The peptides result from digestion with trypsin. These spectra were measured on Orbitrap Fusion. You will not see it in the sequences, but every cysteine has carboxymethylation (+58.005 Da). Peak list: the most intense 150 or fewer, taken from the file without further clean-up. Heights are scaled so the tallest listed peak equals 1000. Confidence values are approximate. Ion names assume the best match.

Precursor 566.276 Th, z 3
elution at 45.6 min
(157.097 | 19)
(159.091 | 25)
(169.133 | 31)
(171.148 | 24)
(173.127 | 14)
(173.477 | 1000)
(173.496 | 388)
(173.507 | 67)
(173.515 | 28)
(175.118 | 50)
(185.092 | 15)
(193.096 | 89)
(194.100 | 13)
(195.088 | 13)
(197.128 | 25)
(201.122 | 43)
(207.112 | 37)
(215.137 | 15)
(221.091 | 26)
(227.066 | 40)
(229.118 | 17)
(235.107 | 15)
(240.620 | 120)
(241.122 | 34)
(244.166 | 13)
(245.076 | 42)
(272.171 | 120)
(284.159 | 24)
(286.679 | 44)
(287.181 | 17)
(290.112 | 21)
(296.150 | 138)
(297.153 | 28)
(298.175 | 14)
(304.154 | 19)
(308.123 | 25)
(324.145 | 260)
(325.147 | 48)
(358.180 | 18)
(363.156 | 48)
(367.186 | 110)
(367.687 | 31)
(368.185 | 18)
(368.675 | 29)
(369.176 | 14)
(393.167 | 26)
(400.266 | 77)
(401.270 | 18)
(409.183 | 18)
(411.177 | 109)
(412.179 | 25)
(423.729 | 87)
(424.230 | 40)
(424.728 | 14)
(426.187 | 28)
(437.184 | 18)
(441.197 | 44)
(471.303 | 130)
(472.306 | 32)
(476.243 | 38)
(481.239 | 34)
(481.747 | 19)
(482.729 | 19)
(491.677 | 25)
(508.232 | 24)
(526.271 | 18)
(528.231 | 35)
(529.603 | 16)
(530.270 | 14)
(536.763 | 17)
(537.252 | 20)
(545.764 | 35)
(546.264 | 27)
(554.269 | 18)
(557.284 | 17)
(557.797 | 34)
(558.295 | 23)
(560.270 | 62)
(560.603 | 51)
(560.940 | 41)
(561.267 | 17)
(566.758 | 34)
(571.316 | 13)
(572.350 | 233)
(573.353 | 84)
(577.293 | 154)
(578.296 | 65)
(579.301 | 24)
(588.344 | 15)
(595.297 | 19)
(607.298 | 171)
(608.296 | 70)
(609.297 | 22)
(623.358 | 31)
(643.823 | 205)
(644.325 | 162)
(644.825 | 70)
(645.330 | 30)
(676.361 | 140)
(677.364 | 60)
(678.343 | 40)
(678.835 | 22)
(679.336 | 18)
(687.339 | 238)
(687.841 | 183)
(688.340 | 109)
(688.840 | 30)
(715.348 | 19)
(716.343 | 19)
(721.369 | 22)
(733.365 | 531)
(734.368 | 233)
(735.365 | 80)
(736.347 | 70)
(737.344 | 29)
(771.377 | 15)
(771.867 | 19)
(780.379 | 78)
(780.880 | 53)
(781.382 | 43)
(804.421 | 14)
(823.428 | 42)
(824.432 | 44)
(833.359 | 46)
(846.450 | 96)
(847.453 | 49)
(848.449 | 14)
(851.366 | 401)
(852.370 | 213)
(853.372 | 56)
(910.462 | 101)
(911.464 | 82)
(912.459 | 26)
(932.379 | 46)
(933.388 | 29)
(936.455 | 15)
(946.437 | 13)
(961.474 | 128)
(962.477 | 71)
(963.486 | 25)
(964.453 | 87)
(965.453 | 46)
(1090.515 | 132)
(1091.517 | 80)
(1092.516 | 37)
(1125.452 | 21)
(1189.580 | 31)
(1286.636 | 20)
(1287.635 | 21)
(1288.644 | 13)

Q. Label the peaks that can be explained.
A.
- 175.118: y1 +R
- 272.171: y2 +P
- 400.266: y3 +K
- 471.303: y4 +A
- 572.350: y5 +T
- 286.679: y5++
- 733.365: y6 +C
- 367.186: y6++
- 846.450: y7 +I
- 423.729: y7++
- 961.474: y8 +D
- 481.239: y8++
- 1090.515: y9 +E
- 545.764: y9++
- 1189.580: y10 +V
- 595.297: y10++
- 1286.636: y11 +P
- 643.823: y11++
- 687.339: y12++ +S
- 780.379: y13++ +W
- 324.145: b2 +HW
- 411.177: b3 +S
- 508.232: b4 +P
- 607.298: b5 +V
- 304.154: b5++
- 368.675: b6++ +E
- 851.366: b7 +D
- 426.187: b7++
- 964.453: b8 +I
- 482.729: b8++
- 715.348: y6-H2O
- 716.343: y6-NH3
- 358.180: y6-H2O++
- 537.252: y9-NH3++
- 771.377: y13-H2O++
- 771.867: y13-NH3++
- 393.167: b3-H2O
- 833.359: b7-H2O
- 946.437: b8-H2O
- 296.150: a2
- 579.301: a5
- 936.455: a8
- 560.270: parent-H2O+++
- 157.097: internal SP-CO
- 169.133: internal PV-CO
- 185.092: internal SP
- 197.128: internal PV
- 201.122: internal VE-CO
- 227.066: internal ED-H2O
- 229.118: internal VE
- 245.076: internal ED
- 284.159: internal SPV
- 441.197: internal PVED
- 159.091: imm W
- 287.181: y5++ isotope
- 297.153: a2 isotope
- 325.147: b2 isotope
- 367.687: y6++ isotope
- 368.185: y6++ 2nd isotope
- 369.176: b6++ isotope
- 401.270: y3 isotope
- 412.179: b3 isotope
- 424.230: y7++ isotope
- 424.728: y7++ 2nd isotope
- 472.306: y4 isotope
- 546.264: y9++ isotope
- 560.603: parent-H2O+++ isotope
- 560.940: parent-H2O+++ 2nd isotope
- 573.353: y5 isotope
- 608.296: b5 isotope
- 609.297: b5 2nd isotope
- 644.325: y11++ isotope
- 644.825: y11++ 2nd isotope
- 645.330: y11++ 3rd isotope
- 687.841: y12++ isotope
- 688.340: y12++ 2nd isotope
- 688.840: y12++ 3rd isotope
- 734.368: y6 isotope
- 735.365: y6 2nd isotope
- 780.880: y13++ isotope
- 781.382: y13++ 2nd isotope
- 847.453: y7 isotope
- 848.449: y7 2nd isotope
- 852.370: b7 isotope
- 853.372: b7 2nd isotope
- 962.477: y8 isotope
- 963.486: y8 2nd isotope
- 965.453: b8 isotope
- 1091.517: y9 isotope
- 1092.516: y9 2nd isotope
- 1287.635: y11 isotope
- 1288.644: y11 2nd isotope

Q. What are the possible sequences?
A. HWSPVEDICTAKPR
Probability correct: 99%
Close rivals: none
Likely interfering peptide: GYSFVTTAER [z=2] - b2 221.091, b3 308.123, y4 476.243, y5 577.293, y6 676.361, y7 823.428, y8 910.462